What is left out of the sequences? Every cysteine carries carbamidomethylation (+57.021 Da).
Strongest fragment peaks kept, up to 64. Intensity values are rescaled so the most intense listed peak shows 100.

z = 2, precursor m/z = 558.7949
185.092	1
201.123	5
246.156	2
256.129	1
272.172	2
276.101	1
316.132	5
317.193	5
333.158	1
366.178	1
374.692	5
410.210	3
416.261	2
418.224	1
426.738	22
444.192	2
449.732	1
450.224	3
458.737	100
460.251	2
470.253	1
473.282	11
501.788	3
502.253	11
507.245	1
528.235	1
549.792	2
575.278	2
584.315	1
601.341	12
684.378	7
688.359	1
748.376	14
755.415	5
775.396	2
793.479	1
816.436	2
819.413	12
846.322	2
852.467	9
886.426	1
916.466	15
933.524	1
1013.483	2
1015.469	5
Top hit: LSPAM[+15.9949]QGVAAR
Certainty: secure, 99%
Precursor error: -0.4 ppm
Intensity explained: 89%
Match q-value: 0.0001
Source protein: NADH-ubiquinone oxidoreductase-like protein (CTHT_0011100, G0S0S8)
Species: Chaetomium thermophilum
Order not shown by the fragments: A10-R11
Ion assignments: 185.092 internal SP, 201.123 b2, 246.156 y2, 256.129 internal SPA, 276.101 internal M[+15.9949]Q, 316.132 internal PAM[+15.9949], 317.193 y3, 366.178 y7-NH3++, 374.692 y7++, 410.210 y8++, 416.261 y4, 426.738 y9-CH4SO++, 444.192 internal PAM[+15.9949]Q, 450.224 y9-NH3++, 458.737 y9++, 470.253 y10-CH4SO++, 473.282 y5, 502.253 y10++, 549.792 precursor-H2O++, 584.315 y6-NH3, 601.341 y6, 684.378 y7-CH4SO, 748.376 y7, 755.415 y8-CH4SO, 819.413 y8, 852.467 y9-CH4SO, 916.466 y9

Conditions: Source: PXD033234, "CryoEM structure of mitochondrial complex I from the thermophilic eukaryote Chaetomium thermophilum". This sample is of Thermochaetoides thermophila origin. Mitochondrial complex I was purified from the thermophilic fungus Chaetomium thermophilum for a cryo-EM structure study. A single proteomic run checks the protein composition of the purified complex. Experimental condition: material: purified mitochondrial complex I. The digest was prepared with trypsin. Acquisition details: instrument Orbitrap Fusion Lumos, fragmentation HCD.